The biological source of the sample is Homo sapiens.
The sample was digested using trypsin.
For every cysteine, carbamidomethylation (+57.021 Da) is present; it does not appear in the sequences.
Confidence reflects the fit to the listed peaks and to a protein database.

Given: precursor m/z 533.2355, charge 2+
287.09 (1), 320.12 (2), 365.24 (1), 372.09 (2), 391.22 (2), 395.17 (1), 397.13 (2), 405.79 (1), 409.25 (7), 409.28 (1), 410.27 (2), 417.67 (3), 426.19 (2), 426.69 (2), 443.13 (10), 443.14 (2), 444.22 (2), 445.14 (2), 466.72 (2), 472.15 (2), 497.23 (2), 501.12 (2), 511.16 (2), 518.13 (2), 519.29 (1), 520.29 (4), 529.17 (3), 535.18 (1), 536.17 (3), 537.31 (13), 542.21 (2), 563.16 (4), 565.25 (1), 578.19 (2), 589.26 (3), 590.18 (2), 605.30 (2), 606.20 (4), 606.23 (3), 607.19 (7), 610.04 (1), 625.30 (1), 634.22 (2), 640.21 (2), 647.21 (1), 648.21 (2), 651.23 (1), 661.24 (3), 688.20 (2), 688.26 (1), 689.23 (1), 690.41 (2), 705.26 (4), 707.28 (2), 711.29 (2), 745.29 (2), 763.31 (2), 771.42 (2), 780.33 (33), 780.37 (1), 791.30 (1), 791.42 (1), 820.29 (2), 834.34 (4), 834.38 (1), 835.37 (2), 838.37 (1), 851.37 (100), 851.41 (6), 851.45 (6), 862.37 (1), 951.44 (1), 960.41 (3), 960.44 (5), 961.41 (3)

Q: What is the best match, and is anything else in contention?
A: DVAY[Phospho]QYVK, probability 0.99

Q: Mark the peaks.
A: 409.25: y3, 537.31: y4, 780.33: y5, 851.37: y6, 426.19: y6^2, 529.17: b4, 820.29: b6, 519.29: y4-H2O, 763.31: y5-NH3, 834.34: y6-NH3, 417.67: y6-NH3^2, 511.16: b4-H2O, 640.21: b5-NH3, 443.13: int AY[Phospho]Q, 606.20: int AY[Phospho]QY

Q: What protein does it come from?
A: Single-stranded DNA-binding protein, mitochondrial (SSBP1, Q04837), residues 96 to 103.

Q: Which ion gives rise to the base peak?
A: m/z 851.37 is labelled y6, which refers to the last 6 residues (AYQYVK), charge 1+.

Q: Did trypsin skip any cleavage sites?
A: Zero.